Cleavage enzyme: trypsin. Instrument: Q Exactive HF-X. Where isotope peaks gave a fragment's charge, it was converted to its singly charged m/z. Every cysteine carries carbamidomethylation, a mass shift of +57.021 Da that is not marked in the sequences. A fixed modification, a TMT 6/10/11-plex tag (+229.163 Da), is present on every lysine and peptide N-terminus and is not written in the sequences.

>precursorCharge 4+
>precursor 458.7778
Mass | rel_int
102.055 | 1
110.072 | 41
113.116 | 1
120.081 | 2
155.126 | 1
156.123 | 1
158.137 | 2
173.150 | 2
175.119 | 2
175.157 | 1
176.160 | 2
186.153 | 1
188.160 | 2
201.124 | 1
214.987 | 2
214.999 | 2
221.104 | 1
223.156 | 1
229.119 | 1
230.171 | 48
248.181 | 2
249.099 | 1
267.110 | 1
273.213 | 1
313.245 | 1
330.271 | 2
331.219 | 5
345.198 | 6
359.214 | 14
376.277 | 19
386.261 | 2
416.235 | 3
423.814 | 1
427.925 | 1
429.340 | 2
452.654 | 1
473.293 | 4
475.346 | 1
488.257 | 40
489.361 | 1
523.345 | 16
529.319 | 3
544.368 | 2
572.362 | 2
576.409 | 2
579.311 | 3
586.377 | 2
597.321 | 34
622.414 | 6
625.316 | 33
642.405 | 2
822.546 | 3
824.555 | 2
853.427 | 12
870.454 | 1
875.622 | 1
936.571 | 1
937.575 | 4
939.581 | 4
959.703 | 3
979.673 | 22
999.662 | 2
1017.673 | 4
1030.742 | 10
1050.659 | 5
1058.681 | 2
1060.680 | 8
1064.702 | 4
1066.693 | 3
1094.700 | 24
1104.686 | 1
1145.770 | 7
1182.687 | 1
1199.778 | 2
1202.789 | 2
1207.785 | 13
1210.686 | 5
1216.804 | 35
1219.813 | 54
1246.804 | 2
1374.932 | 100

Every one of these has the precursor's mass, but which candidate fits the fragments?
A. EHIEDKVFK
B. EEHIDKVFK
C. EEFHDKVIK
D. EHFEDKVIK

Answer: B
In terms of matched b and y ions, the counts are 8 for A, 11 for B, 4 for C and 3 for D.

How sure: confident
Assignments:
m/z 376.277: y_1
m/z 523.345: y_2
m/z 622.414: y_3
m/z 979.673: y_4
m/z 1094.700: y_5
m/z 1207.785: y_6
m/z 359.214: b_1
m/z 488.257: b_2
m/z 625.316: b_3
m/z 853.427: b_5
m/z 1210.686: b_6
m/z 331.219: a_1
m/z 597.321: a_3
m/z 1182.687: a_6
m/z 201.124: int ID-CO
m/z 229.119: int ID
m/z 249.099: int EH-H2O
m/z 267.110: int EH
m/z 473.293: int DK
m/z 572.362: int DKV
m/z 586.377: int IDK
m/z 102.055: E immonium
m/z 110.072: H immonium
m/z 120.081: F immonium
m/z 230.171: tag ion